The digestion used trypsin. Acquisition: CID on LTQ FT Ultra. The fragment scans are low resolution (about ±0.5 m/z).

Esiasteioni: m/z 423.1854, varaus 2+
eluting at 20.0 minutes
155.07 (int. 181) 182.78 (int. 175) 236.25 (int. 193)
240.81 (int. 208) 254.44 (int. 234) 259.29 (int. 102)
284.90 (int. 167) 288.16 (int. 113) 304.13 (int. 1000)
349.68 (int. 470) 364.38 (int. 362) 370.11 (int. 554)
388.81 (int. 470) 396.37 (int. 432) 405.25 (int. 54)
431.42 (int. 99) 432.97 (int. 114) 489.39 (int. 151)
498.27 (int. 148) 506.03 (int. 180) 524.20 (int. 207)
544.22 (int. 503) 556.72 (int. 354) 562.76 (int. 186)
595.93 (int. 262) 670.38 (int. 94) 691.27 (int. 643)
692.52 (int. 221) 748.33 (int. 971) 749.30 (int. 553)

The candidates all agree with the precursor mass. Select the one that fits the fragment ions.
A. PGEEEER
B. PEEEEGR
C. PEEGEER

PGEEEER, option A. Match counts for b and y ions: 5 for A, 1 for B and 3 for C.

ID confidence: strong
Ions assigned:
| m/z | ion |
|---|---|
| 304.13 | y_2 |
| 691.27 | y_5 |
| 748.33 | y_6 |
| 155.07 | b_2 |
| 524.20 | b_5-18 |
| 749.30 | y_6 isotope |